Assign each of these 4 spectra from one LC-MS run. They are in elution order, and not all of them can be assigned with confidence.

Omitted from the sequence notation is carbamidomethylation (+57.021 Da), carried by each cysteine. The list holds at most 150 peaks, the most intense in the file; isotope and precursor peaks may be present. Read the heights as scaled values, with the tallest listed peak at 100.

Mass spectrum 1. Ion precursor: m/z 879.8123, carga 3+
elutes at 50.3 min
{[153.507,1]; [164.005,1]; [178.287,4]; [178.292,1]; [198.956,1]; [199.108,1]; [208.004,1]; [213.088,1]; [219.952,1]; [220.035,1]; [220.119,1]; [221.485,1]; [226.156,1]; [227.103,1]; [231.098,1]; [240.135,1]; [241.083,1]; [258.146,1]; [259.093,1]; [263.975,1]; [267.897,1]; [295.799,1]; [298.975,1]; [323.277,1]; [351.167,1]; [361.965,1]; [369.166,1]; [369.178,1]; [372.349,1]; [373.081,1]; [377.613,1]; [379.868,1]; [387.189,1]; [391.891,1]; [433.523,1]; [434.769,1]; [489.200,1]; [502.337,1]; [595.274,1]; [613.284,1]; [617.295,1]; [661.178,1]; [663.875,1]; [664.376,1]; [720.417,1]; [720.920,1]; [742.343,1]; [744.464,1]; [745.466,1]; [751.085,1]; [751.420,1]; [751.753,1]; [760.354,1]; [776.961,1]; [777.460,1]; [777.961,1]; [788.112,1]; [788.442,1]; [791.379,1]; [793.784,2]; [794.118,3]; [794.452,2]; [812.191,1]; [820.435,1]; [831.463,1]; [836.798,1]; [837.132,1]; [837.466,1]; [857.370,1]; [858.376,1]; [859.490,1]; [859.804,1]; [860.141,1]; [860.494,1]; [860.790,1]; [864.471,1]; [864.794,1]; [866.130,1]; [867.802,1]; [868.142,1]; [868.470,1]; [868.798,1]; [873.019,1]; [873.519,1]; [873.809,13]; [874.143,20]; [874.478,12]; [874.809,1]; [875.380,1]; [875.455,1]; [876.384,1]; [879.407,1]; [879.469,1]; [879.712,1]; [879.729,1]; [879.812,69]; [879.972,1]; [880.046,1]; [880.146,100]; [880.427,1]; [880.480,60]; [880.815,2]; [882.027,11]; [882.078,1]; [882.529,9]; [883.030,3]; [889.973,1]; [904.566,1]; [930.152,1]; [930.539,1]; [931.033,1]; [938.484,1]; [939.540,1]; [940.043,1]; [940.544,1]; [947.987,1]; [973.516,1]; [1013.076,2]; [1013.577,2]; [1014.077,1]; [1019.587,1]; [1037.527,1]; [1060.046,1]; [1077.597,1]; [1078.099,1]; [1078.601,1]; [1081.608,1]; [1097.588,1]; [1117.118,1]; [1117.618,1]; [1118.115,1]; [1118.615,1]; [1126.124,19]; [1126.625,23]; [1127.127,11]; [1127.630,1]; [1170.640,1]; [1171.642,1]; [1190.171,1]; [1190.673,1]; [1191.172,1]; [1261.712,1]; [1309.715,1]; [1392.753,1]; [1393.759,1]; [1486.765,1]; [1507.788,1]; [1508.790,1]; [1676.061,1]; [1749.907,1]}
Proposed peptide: EEKPEFDPILLRPVDDLELTVR(me)
Estimated confidence: 0.20
Other possibilities: EEKPEFDPILLRPVDDLE(me)LTVR (confidence 0.15); anything else (confidence 0.65)
The fragments leave the site open.
Observed mass: 2636.415 Da
Fragment ions, assuming the first: 199.108: internal PE-CO | 213.088: internal DP | 226.156: internal KP | 227.103: internal PE | 231.098: a2 | 240.135: internal EK-H2O | 241.083: b2-H2O | 258.146: internal EK | 259.093: b2 | 369.178: b3-H2O | 387.189: b3 | 489.200: internal PEFD | 502.337: y4 | 595.274: b5-H2O | 613.284: b5 | 663.875: y11²⁺ | 664.376: y11²⁺+i | 720.417: y12²⁺ | 720.920: y12²⁺+i | 742.343: b6-H2O | 744.464: y6 | 745.466: y6+i | 751.085: y19³⁺ | 751.420: y19³⁺+i | 751.753: y19³⁺+2i | 760.354: b6 | 776.961: y13²⁺ | 777.460: y13²⁺+i | 777.961: y13²⁺+2i | 793.784: y20³⁺ | 794.118: y20³⁺+i | 794.452: y20³⁺+2i | 836.798: y21³⁺ | 837.132: y21³⁺+i | 837.466: y21³⁺+2i | 857.370: b7-H2O | 858.376: b7-H2O+i | 859.490: y7 | 860.494: y7+i | 873.019: y15-H2O²⁺ | 873.519: y15-H2O²⁺+i | 873.809: p-H2O³⁺ | 874.143: p-H2O³⁺+i | 874.478: p-H2O³⁺+2i | 874.809: p-H2O³⁺+3i | 875.380: b7 | 876.384: b7+i | 879.812: p³⁺ | 880.146: p³⁺+i | 880.480: p³⁺+2i | 880.815: p³⁺+3i | 882.027: y15²⁺ | 882.529: y15²⁺+i | 883.030: y15²⁺+2i | 889.973: b15²⁺ | 930.539: y16-H2O²⁺ | 931.033: y16-H2O²⁺+i | 938.484: b16-H2O²⁺ | 939.540: y16²⁺ | 940.043: y16²⁺+i | 940.544: y16²⁺+2i | 1013.076: y17²⁺ | 1013.577: y17²⁺+i | 1014.077: y17²⁺+2i | 1060.046: b18-NH3²⁺ | 1077.597: y18²⁺ | 1078.099: y18²⁺+i | 1078.601: y18²⁺+2i | 1117.118: y19-H2O²⁺ | 1117.618: y19-H2O²⁺+i | 1118.115: y19-H2O²⁺+2i | 1118.615: y19-H2O²⁺+3i | 1126.124: y19²⁺ | 1126.625: y19²⁺+i | 1127.127: y19²⁺+2i | 1127.630: y19²⁺+3i | 1170.640: y10 | 1171.642: y10+i | 1190.171: y20²⁺ | 1190.673: y20²⁺+i | 1191.172: y20²⁺+2i | 1309.715: y11-NH3

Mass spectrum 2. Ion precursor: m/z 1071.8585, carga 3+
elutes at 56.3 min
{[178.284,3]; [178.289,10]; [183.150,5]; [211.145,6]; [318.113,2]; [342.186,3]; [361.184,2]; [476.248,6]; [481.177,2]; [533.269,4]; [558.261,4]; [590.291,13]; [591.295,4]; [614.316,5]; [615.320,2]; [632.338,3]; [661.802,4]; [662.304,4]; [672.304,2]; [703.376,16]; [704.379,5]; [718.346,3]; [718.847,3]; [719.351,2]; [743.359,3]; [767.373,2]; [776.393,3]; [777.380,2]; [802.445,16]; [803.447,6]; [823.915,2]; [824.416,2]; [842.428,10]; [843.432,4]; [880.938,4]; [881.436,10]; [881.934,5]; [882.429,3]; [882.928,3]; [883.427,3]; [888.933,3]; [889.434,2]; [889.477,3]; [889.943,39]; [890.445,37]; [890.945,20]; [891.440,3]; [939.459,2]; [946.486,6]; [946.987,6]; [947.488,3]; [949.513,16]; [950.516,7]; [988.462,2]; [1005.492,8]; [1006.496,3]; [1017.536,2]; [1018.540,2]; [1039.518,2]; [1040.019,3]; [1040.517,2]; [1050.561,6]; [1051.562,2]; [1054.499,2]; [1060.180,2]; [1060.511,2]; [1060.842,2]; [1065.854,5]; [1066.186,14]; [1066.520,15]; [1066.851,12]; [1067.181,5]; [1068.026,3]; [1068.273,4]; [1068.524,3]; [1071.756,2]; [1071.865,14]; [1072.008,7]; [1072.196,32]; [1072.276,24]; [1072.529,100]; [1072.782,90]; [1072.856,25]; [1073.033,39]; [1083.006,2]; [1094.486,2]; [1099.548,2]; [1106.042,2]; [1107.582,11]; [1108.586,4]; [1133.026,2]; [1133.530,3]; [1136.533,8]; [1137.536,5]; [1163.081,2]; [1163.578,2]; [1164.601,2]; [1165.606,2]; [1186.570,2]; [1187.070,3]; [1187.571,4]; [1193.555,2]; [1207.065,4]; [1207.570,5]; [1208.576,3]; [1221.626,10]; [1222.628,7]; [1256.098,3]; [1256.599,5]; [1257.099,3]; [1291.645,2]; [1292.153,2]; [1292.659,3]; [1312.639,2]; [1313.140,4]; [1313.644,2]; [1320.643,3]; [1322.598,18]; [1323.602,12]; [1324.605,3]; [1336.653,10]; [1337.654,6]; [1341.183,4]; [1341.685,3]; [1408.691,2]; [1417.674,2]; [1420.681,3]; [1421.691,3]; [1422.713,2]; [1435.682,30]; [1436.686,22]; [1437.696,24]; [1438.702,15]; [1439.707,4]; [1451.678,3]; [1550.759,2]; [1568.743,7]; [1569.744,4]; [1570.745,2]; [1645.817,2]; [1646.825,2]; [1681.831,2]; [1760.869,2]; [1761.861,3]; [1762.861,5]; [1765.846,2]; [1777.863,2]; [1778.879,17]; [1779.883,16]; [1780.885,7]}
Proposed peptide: DIKEQEVYMGEIPLMTDNGTFVINGTE(me)R
Estimated confidence: 0.85
Other possibilities: anything else (confidence 0.15)
Modified residues: methylation on E27
Cleavages seen: 20 of 27
Protein: DNA-directed RNA polymerase subunit beta (rpoB, P0A8V4)
Observed mass: 3212.554 Da
Residues whose order the peaks leave open: D1-Q5, G25-R28
Fragment ions: 183.150: internal IP-CO | 211.145: internal IP | 318.113: internal MGE | 342.186: internal PLM | 476.248: y4 | 481.177: internal YMGE | 558.261: internal PLMTD | 590.291: y5 | 591.295: y5+i | 614.316: b5 | 615.320: b5+i | 661.802: b11²⁺ | 662.304: b11²⁺+i | 672.304: internal PLMTDN | 703.376: y6 | 704.379: y6+i | 718.346: b12²⁺ | 718.847: b12²⁺+i | 719.351: b12²⁺+2i | 743.359: b6 | 802.445: y7 | 803.447: y7+i | 842.428: b7 | 843.432: b7+i | 880.938: y16-H2O²⁺ | 881.436: y16-NH3²⁺ | 881.934: y16-NH3²⁺+i | 882.429: y16-NH3²⁺+2i | 882.928: y16-NH3²⁺+3i | 888.933: b15²⁺ | 889.434: b15²⁺+i | 889.943: y16²⁺ | 890.445: y16²⁺+i | 890.945: y16²⁺+2i | 891.440: y16²⁺+3i | 939.459: b16²⁺ | 946.486: y17²⁺ | 946.987: y17²⁺+i | 947.488: y17²⁺+2i | 949.513: y8 | 950.516: y8+i | 1005.492: b8 | 1006.496: b8+i | 1039.518: y19²⁺ | 1040.019: y19²⁺+i | 1040.517: y19²⁺+2i | 1050.561: y9 | 1051.562: y9+i | 1065.854: p-H2O³⁺ | 1066.186: p-NH3³⁺ | 1066.520: p-NH3³⁺+i | 1066.851: p-NH3³⁺+2i | 1067.181: p-NH3³⁺+3i | 1107.582: y10 | 1108.586: y10+i | 1133.026: b20²⁺ | 1133.530: b20²⁺+i | 1136.533: b9 | 1137.536: b9+i | 1186.570: y21²⁺ | 1187.070: y21²⁺+i | 1187.571: y21²⁺+2i | 1193.555: b10 | 1221.626: y11 | 1222.628: y11+i | 1256.098: b22²⁺ | 1256.599: b22²⁺+i | 1257.099: b22²⁺+2i | 1312.639: b23²⁺ | 1313.140: b23²⁺+i | 1313.644: b23²⁺+2i | 1322.598: b11 | 1323.602: b11+i | 1324.605: b11+2i | 1336.653: y12 | 1337.654: y12+i | 1417.674: b12-H2O | 1420.681: y13-NH3 | 1421.691: y13-NH3+i | 1435.682: b12 | 1436.686: b12+i | 1437.696: y13 | 1438.702: y13+i | 1439.707: y13+2i | 1568.743: y14 | 1569.744: y14+i | 1570.745: y14+2i | 1645.817: b14 | 1646.825: b14+i | 1681.831: y15 | 1760.869: y16-H2O | 1761.861: y16-NH3 | 1762.861: y16-NH3+i | 1778.879: y16 | 1779.883: y16+i | 1780.885: y16+2i

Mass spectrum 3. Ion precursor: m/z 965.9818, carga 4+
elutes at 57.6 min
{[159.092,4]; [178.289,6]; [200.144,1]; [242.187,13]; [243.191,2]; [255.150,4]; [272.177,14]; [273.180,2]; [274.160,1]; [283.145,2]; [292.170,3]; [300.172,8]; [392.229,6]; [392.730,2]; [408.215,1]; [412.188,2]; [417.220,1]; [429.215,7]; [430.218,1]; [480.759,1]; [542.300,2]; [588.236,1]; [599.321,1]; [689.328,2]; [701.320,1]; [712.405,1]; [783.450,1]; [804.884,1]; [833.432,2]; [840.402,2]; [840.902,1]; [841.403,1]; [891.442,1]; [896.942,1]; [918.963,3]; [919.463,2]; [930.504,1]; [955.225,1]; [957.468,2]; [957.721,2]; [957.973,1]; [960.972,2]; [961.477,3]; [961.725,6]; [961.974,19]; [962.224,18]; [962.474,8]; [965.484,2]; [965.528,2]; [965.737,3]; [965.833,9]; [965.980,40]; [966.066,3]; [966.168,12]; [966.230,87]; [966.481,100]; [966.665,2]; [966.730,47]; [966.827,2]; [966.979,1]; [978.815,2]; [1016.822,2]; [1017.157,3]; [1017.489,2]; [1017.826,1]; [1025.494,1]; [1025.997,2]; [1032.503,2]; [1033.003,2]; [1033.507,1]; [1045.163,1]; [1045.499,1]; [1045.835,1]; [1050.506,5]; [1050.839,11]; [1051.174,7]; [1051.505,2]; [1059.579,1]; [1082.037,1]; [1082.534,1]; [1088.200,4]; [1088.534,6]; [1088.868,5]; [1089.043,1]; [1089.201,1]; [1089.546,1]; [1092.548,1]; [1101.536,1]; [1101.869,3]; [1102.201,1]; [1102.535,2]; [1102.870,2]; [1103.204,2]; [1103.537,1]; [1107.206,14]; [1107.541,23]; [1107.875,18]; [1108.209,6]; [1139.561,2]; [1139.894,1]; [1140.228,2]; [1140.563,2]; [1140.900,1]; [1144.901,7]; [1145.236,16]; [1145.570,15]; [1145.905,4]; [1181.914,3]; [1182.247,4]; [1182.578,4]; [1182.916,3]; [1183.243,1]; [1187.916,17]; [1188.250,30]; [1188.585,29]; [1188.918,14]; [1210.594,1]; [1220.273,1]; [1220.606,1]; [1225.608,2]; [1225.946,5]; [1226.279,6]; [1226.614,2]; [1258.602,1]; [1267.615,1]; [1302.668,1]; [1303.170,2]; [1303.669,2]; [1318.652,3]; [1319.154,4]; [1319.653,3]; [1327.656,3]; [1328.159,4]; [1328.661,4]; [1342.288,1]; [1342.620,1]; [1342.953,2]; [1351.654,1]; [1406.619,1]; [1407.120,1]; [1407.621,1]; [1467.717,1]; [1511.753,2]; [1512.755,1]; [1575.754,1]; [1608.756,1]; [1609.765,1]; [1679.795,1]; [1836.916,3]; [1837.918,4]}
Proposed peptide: WLELGLTDE(me)EKQNQLEQLAEQYDE(me)LKHEFEK
Estimated confidence: 0.20
Other possibilities: WLELGLTDEE(me)KQNQLEQLAEQYDE(me)LKHEFEK (confidence 0.20); WLELGLTDEEKQNQLE(me)QLAEQYDE(me)LKHEFEK (confidence 0.10); WLELGLTD(me)EEKQNQLEQLAEQYDE(me)LKHEFEK (confidence 0.10); anything else (confidence 0.40)
The fragments leave the site open.
Observed mass: 3859.898 Da
Fragment ions, assuming the first: 159.092: imm W | 242.187: internal LK | 243.191: internal LK+i | 272.177: a2 | 273.180: a2+i | 300.172: b2 | 429.215: b3 | 430.218: b3+i | 542.300: b4 | 599.321: b5 | 689.328: y5 | 712.405: b6 | 804.884: y12²⁺ | 840.402: y13²⁺ | 840.902: y13²⁺+i | 841.403: y13²⁺+2i | 896.942: y14²⁺ | 919.463: y30⁴⁺ | 930.504: y7 | 960.972: y15²⁺ | 961.477: p-H2O⁴⁺ | 961.725: p-NH3⁴⁺ | 961.974: b16-H2O²⁺ | 962.474: b16-H2O²⁺+i | 965.980: p⁴⁺ | 966.230: p⁴⁺+i | 966.481: p⁴⁺+2i | 966.730: p⁴⁺+3i | 1016.822: y24³⁺ | 1017.157: y24³⁺+i | 1017.489: y24³⁺+2i | 1017.826: y24³⁺+3i | 1025.494: y16²⁺ | 1025.997: y16²⁺+i | 1050.506: y25³⁺ | 1050.839: y25³⁺+i | 1051.174: y25³⁺+2i | 1051.505: y25³⁺+3i | 1082.037: y17²⁺ | 1082.534: y17²⁺+i | 1088.200: y26³⁺ | 1088.534: y26³⁺+i | 1088.868: y26³⁺+2i | 1089.201: y26³⁺+3i | 1107.206: y27³⁺ | 1107.541: y27³⁺+i | 1107.875: y27³⁺+2i | 1108.209: y27³⁺+3i | 1144.901: y28³⁺ | 1145.236: y28³⁺+i | 1145.570: y28³⁺+2i | 1145.905: y28³⁺+3i | 1187.916: y29³⁺ | 1188.250: y29³⁺+i | 1188.585: y29³⁺+2i | 1188.918: y29³⁺+3i | 1225.608: y30³⁺ | 1225.946: y30³⁺+i | 1226.279: y30³⁺+2i | 1226.614: y30³⁺+3i | 1258.602: y20-NH3²⁺ | 1351.654: y10 | 1608.756: y12 | 1609.765: y12+i | 1679.795: y13

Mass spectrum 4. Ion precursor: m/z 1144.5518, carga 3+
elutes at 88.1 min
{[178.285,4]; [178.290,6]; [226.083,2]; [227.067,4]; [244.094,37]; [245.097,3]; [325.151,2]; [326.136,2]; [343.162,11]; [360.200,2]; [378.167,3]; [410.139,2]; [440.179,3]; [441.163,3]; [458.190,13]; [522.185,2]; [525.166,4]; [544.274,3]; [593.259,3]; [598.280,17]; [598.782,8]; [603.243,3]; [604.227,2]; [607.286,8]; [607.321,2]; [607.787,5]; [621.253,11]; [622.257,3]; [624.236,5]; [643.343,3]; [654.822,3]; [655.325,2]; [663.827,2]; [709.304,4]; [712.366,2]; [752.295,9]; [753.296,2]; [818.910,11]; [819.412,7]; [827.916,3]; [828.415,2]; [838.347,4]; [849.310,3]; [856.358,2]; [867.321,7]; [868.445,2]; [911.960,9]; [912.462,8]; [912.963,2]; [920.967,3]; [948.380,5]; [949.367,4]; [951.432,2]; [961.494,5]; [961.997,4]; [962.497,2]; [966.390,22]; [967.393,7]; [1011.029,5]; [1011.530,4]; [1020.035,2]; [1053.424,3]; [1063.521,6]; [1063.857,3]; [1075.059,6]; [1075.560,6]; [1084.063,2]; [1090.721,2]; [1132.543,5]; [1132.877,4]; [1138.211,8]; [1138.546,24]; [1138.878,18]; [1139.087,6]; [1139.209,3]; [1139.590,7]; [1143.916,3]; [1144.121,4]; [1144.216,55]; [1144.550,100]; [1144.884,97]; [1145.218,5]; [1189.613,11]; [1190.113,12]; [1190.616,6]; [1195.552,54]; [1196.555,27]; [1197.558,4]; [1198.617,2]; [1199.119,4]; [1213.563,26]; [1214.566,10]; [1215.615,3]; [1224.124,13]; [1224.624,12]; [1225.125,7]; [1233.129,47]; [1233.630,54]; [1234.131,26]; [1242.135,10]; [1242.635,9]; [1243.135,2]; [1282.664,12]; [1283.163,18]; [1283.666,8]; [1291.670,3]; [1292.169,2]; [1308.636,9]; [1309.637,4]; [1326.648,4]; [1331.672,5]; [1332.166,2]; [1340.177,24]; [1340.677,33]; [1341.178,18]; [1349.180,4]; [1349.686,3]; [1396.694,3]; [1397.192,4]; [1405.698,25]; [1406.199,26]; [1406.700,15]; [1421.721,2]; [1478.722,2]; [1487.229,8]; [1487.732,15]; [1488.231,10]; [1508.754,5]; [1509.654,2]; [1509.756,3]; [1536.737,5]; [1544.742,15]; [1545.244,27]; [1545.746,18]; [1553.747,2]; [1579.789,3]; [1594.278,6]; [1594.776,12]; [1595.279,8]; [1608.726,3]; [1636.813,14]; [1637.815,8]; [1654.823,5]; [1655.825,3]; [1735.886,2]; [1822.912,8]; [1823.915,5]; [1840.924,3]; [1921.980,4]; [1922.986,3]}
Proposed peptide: unidentified
Observed mass: 3430.634 Da

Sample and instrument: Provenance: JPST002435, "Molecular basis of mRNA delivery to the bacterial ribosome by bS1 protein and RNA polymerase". The sample was sourced from Escherichia coli. The sample: fraction: peptide SEC fraction 6. The enzyme used for digestion was trypsin. Which instrument and fragmentation? Orbitrap Fusion Lumos and HCD.